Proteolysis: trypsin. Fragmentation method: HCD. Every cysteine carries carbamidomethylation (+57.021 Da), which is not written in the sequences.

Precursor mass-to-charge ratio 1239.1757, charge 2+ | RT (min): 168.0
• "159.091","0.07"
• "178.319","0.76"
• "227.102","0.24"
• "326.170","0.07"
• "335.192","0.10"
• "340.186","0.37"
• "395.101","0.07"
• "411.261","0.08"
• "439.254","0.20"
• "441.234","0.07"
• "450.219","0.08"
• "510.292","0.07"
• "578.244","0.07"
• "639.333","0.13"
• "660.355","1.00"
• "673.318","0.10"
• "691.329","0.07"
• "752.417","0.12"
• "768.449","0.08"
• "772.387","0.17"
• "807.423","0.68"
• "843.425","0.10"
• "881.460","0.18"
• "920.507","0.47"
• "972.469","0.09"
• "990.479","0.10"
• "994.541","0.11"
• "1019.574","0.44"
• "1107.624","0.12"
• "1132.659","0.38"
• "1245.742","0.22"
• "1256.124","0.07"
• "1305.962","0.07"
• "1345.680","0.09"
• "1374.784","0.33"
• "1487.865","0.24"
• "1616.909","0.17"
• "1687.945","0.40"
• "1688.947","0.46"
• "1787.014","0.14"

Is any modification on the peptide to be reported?
No, none.

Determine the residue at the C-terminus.
It is lysine (K).

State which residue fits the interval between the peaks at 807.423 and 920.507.
Gap 113.084: leucine or isoleucine (L/I), residue mass 113.084.

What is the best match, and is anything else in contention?
SYTPELVAELEILVLFPLDSTK [99%]

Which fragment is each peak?
227.10 is int(PE) | 326.17 is int(PLD) | 335.19 is y3 | 340.19 is int(PEL) | 439.25 is int(PELV) | 441.23 is int(TPEL) | 450.22 is y4 | 510.29 is int(PELVA) | 578.24 is b5 | 639.33 is int(PELVAE) | 660.36 is y6 | 673.32 is b6-H2O | 691.33 is b6 | 772.39 is b7-H2O | 807.42 is y7 | 843.43 is b8-H2O | 920.51 is y8 | 972.47 is b9-H2O | 990.48 is b9 | 1019.57 is y9 | 1132.66 is y10 | 1245.74 is y11 | 1345.68 is b12 | 1374.78 is y12 | 1487.87 is y13 | 1616.91 is y14 | 1687.95 is y15 | 1688.95 is y15 isotope | 1787.01 is y16

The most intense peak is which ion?
The peak at m/z 660.355 belongs to y6, i.e. the last 6 residues (PLDSTK), charge 1+.